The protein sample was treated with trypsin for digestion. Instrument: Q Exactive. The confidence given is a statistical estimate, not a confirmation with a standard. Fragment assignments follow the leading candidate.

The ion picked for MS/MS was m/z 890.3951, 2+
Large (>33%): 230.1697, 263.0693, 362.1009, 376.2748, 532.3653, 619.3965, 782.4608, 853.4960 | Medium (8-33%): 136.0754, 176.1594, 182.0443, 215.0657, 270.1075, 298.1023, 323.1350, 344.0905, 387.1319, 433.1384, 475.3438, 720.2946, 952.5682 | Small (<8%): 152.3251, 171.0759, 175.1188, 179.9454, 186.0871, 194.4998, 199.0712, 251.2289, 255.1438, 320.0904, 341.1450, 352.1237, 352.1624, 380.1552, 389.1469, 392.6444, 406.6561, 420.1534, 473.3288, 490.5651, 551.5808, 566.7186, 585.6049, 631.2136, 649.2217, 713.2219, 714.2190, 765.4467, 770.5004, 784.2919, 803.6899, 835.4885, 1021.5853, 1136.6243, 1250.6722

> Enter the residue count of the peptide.
The peptide is 14 residues long.

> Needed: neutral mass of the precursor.
It comes to 1778.776 Da, via (m/z − 1.00728) × 2.

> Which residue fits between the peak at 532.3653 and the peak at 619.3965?
Measured gap 87.0312 versus residue mass 87.0320: a match to serine (S).

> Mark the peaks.
mz,ion
376.2748,y1
475.3438,y2
532.3653,y3
619.3965,y4
782.4608,y5
853.4960,y6
952.5682,y7
215.0657,b2
362.1009,b3
433.1384,b4
835.4885,y6-H2O
1021.5853,y8-H3PO4
298.1023,b3-CH4SO
344.0905,b3-H2O
186.0871,int. AN
263.0693,int. DM[+15.9949]
136.0754,imm(Y)
230.1697,whole tag

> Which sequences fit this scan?
* [+42.0106]-GDM[+15.9949]ANNS[+79.9663]VAYSGVK[+229.1629], 0.99

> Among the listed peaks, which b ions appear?
b2, b3 and b4.

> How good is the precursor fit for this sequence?
Calculated m/z: 890.3947; error: +0.4 ppm.

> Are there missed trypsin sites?
Missed cleavages: none.